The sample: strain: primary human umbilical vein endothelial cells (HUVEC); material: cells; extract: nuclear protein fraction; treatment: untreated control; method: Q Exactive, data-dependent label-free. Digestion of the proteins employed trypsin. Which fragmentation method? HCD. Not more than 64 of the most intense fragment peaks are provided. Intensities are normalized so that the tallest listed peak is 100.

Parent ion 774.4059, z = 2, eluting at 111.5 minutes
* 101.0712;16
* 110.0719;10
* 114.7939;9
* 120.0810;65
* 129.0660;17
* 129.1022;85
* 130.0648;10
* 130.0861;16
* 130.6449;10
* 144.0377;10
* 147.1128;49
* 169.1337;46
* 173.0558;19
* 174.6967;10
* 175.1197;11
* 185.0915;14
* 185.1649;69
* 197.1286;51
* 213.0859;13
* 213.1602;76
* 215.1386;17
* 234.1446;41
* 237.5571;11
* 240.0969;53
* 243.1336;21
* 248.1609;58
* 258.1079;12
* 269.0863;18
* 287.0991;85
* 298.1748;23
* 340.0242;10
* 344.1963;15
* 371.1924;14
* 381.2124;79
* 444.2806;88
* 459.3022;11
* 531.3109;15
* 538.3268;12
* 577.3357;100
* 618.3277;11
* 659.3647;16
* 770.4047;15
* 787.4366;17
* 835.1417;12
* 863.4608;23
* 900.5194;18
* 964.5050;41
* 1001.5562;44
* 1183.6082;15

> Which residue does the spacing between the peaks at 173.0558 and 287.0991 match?
Gap: 114.0433 | Match: asparagine (N) | Residue mass: 114.0429

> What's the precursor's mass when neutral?
From (m/z − 1.00728) × 2 we get 1546.797 Da.

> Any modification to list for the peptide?
Yes. Reportable: deamidation on N1.

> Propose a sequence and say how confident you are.
N(deam)GNFLTLQQSPVTK
Certainty: fairly high, 95%
Other contenders: NGN(deam)FLTLQQSPVTK (very low, 5%)

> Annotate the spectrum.
imm. Q (101.07), imm. F (120.08), y1-H2O (129.10), y1-NH3 (130.09), y1 (147.11), b2 (173.06), y2 (248.16), b3-H2O (269.09), b3 (287.10), internal-PVT (298.17), y4 (444.28), y5 (531.31), y6 (659.36), y7-NH3 (770.40), y7 (787.44), y8 (900.52), y9 (1001.56)

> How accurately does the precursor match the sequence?
Theoretical m/z 774.4068; mass error -1.2 ppm.

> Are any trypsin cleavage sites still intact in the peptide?
No missed sites.

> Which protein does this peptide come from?
Hedgehog-interacting protein (HHIP, Q96QV1), residues 515 to 528.

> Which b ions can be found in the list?
b2 and b3.